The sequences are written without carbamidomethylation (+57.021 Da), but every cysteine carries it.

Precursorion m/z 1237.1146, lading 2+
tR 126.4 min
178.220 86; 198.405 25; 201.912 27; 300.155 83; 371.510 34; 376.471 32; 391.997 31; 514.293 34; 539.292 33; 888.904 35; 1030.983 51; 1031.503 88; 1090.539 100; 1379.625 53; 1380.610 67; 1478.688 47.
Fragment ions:
y5+ 539.292
y10+ 1090.539
y13+ +SSD 1379.625
y14+ +V 1478.688
y20++ 1030.983
b3+ +ELG 300.155
Suggested sequence: ELGIPASVDLVSSDPSHMVASFSK (prob. 90%)
Monoisotopic mass: 2472.2206 Da
Mass error: -2.4 ppm
Matched intensity: 44%
Cleavages seen: 6 of 23
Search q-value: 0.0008

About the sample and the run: The sample material stems from Homo sapiens. Sample details: material: retinal pigment epithelium, organelle-enriched fraction; clinical group: no AMD (Minnesota Grading System stage 1). The protein sample was treated with trypsin for digestion. The measurements were made on Orbitrap Fusion Lumos.